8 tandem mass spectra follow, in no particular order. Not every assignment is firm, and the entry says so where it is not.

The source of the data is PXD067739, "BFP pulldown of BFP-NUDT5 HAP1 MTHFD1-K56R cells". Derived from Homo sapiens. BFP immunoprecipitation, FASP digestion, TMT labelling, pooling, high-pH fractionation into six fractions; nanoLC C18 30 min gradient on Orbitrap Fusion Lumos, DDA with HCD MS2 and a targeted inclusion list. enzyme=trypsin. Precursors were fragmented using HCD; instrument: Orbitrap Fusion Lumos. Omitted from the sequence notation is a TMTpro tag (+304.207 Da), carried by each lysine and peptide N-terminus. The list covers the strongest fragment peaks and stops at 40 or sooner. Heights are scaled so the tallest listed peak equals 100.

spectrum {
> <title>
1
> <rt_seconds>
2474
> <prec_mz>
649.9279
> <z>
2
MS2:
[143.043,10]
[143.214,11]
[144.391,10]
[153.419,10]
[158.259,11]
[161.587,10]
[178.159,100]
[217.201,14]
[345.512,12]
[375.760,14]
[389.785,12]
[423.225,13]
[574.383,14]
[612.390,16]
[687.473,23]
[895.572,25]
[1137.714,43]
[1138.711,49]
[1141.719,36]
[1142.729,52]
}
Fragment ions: 612.390: y(5)+, 895.572: y(8)+, 574.383: b(3)+, 687.473: b(4)+
Potential peptides:
1. VAVIPVLQR (70%)
Precursor neutral mass: 1297.841 Da

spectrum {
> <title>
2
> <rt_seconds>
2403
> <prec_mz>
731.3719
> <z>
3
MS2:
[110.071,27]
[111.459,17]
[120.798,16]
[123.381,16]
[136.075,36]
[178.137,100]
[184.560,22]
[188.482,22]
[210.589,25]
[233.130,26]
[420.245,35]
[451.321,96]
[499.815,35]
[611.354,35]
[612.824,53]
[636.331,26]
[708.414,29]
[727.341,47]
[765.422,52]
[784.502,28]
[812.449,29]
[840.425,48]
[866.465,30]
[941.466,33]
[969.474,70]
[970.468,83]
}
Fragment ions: 970.468: y(7)+, 420.245: b(1)+, 136.075: Y immonium
Potential peptides:
1. DTRDYAPPPRDYTYR at M+2 (50%)
Precursor neutral mass: 2191.094 Da (M+2 peak)

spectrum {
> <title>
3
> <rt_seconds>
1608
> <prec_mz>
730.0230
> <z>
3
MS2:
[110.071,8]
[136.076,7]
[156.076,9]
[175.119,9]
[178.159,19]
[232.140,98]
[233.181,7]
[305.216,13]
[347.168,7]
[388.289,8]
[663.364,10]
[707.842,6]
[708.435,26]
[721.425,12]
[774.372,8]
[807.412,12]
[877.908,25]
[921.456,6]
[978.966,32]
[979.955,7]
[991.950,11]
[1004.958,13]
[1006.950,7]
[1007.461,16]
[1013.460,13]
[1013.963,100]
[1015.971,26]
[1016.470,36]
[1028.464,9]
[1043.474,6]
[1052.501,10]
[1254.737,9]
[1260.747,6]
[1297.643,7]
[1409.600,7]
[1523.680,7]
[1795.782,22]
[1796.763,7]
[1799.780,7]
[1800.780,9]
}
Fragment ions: none made
Potential peptides: no peptide assigned
Precursor neutral mass: 2187.047 Da

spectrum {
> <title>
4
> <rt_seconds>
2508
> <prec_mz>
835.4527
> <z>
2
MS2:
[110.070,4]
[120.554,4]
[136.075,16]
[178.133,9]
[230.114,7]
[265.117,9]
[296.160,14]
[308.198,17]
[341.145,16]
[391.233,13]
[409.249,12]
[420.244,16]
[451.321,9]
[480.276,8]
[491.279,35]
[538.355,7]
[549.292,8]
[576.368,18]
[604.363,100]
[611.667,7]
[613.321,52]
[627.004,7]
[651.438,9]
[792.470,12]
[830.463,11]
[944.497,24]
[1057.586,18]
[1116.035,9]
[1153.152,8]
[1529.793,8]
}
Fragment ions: 613.321: y(6)+, 420.244: b(1)+, 491.279: b(2)+, 604.363: b(3)+, 830.463: b(5)+, 944.497: b(6)+, 1057.586: b(7)+, 576.368: a(3)+, 308.198: internal LPP, 341.145: internal PEN
Potential peptides:
1. DAIPENLPPLTAD (99%)
Elemental formula: C68[13C]7H121N15[15N]2O25
Precursor neutral mass: 1668.891 Da

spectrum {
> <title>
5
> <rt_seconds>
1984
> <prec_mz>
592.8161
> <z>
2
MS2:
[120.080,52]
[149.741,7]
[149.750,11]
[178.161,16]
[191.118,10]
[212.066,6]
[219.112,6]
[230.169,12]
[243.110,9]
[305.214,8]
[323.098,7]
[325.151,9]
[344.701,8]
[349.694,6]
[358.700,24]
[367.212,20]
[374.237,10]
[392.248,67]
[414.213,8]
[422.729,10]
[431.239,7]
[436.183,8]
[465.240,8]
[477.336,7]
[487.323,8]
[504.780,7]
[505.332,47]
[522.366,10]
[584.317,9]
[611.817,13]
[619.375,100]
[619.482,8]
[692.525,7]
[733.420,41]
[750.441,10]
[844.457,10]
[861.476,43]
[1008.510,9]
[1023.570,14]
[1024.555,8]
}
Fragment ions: 392.248: b(1)+, 505.332: b(2)+, 619.375: b(3)+, 733.420: b(4)+, 861.476: b(5)+, 487.323: b(2)-H2O+, 844.457: b(5)-NH3+, 477.336: a(2)+, 191.118: internal FA-CO, 219.112: internal FA, 243.110: internal NQ, 120.080: F immonium, 305.214: cleaved tag
Potential peptides:
1. SLNNQFAS (95%)
Elemental formula: C45[13C]7H82N12[15N]2O17
Precursor neutral mass: 1183.618 Da

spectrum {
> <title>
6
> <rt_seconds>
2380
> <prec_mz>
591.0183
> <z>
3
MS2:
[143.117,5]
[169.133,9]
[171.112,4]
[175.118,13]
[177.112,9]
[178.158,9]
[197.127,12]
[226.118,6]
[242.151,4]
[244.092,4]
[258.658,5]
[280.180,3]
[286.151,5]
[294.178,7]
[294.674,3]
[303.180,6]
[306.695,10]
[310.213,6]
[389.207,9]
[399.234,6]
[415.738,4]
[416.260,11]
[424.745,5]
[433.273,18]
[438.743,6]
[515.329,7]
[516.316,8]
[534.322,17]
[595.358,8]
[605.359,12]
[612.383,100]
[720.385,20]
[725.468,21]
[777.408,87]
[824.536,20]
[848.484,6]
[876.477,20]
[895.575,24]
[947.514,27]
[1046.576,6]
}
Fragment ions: 175.118: y(1)+, 303.180: y(2)+, 416.260: y(3)+, 515.329: y(4)+, 612.383: y(5)+, 306.695: y(5)++, 725.468: y(6)+, 824.536: y(7)+, 895.575: y(8)+, 433.273: b(1)+, 534.322: b(2)+, 605.359: b(3)+, 720.385: b(4)+, 777.408: b(5)+, 876.477: b(6)+, 947.514: b(7)+, 1046.576: b(8)+, 286.151: y(2)-NH3+, 399.234: y(3)-NH3+, 595.358: y(5)-NH3+, 516.316: b(2)-H2O+, 848.484: a(6)+, 143.117: internal VA-CO, 169.133: internal PV-CO, 171.112: internal VA, 197.127: internal PV, 242.151: internal LQ, 244.092: internal ADG, 310.213: internal VIP
Potential peptides:
1. QTADGVAVIPVLQR (99%)
Elemental formula: C72[13C]7H136N20[15N]2O23
Precursor neutral mass: 1770.033 Da

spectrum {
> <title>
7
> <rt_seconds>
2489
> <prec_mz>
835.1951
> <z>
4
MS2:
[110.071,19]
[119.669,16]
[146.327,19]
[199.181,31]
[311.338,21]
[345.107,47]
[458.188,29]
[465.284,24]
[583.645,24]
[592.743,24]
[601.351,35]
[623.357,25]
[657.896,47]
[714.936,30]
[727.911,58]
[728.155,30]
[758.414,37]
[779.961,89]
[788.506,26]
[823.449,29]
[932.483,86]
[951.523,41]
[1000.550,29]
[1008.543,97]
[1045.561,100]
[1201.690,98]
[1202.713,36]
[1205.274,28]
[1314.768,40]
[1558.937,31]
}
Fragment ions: 623.357: b(9)++
Potential peptides:
1. LQNTSSRPGMYPPPGSYRPPPPM(ox)GK at M+1 (20%)
2. IRDTAM(ox)FFAHWGQ(deam)GTLVTVSSASTK at M+1 (15%)
Precursor neutral mass: 3336.751 Da (M+1 peak)

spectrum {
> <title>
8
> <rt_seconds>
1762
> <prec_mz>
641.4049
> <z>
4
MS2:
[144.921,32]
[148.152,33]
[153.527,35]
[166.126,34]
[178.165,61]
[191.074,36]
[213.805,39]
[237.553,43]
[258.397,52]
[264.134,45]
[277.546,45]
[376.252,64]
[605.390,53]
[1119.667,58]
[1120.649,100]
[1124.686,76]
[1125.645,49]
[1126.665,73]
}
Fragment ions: none made
Potential peptides: unidentified
Precursor neutral mass: 2561.590 Da